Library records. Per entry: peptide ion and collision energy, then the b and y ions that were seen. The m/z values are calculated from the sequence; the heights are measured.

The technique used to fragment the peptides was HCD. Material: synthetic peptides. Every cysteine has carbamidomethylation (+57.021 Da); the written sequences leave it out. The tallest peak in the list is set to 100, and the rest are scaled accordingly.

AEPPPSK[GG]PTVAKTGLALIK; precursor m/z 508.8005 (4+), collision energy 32
* x: 147.1128, I: 42, assignment: y1
* x: 187.1441, I: 2, assignment: y3(2+)
* x: 201.0870, I: 74, assignment: b2
* x: 260.1969, I: 19, assignment: y2
* x: 298.1397, I: 3, assignment: b3
* x: 358.2393, I: 2, assignment: y7(2+)
* x: 373.2809, I: 6, assignment: y3
* x: 404.5956, I: 21, assignment: y12(3+)
* x: 422.2867, I: 9, assignment: y8(2+)
* x: 444.3181, I: 9, assignment: y4
* x: 457.8053, I: 12, assignment: y9(2+)
* x: 507.3395, I: 11, assignment: y10(2+)
* x: 546.6698, I: 16, assignment: y15(3+)
* x: 557.8633, I: 16, assignment: y11(2+)
* x: 579.0208, I: 100, assignment: y16(3+)
* x: 606.3897, I: 64, assignment: y12(2+)
* x: 611.3716, I: 77, assignment: y17(3+)
* x: 614.4236, I: 19, assignment: y6
* x: 715.4713, I: 55, assignment: y7
* x: 727.4587, I: 3, assignment: y13(2+)
* x: 770.9747, I: 3, assignment: y14(2+)
* x: 819.5011, I: 46, assignment: y15(2+)
* x: 843.5662, I: 20, assignment: y8
* x: 868.0275, I: 30, assignment: y16(2+)
* x: 914.6033, I: 25, assignment: y9
* x: 1013.6718, I: 5, assignment: y10
* x: 1211.7722, I: 10, assignment: y12

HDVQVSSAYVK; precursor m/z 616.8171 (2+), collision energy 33
* x: 147.1128, I: 54, assignment: y1
* x: 246.1812, I: 30, assignment: y2
* x: 253.0931, I: 100, assignment: b2
* x: 290.1479, I: 6, assignment: b5(2+)
* x: 333.6639, I: 6, assignment: b6(2+)
* x: 352.1616, I: 26, assignment: b3
* x: 409.2445, I: 17, assignment: y3
* x: 480.2201, I: 32, assignment: b4
* x: 480.2816, I: 6, assignment: y4
* x: 567.3137, I: 4, assignment: y5
* x: 579.2885, I: 25, assignment: b5
* x: 654.3457, I: 22, assignment: y6
* x: 666.3206, I: 10, assignment: b6
* x: 753.4141, I: 16, assignment: y7
* x: 824.3897, I: 47, assignment: b8
* x: 881.4727, I: 19, assignment: y8
* x: 980.5411, I: 35, assignment: y9
* x: 987.4531, I: 33, assignment: b9
* x: 1086.5215, I: 6, assignment: b10
* x: 1095.5681, I: 27, assignment: y10

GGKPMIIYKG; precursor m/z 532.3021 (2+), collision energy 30
* x: 115.0502, I: 1, assignment: b2
* x: 204.1343, I: 46, assignment: y2
* x: 243.1452, I: 21, assignment: b3
* x: 340.1979, I: 6, assignment: b4
* x: 367.1976, I: 30, assignment: y3
* x: 411.2331, I: 15, assignment: y7(2+)
* x: 471.2384, I: 7, assignment: b5
* x: 475.2806, I: 12, assignment: y8(2+)
* x: 480.2816, I: 16, assignment: y4
* x: 494.7860, I: 1, assignment: b9(2+)
* x: 503.7914, I: 3, assignment: y9(2+)
* x: 584.3225, I: 30, assignment: b6
* x: 593.3657, I: 9, assignment: y5
* x: 697.4066, I: 36, assignment: b7
* x: 724.4062, I: 7, assignment: y6
* x: 821.4590, I: 100, assignment: y7
* x: 860.4698, I: 28, assignment: b8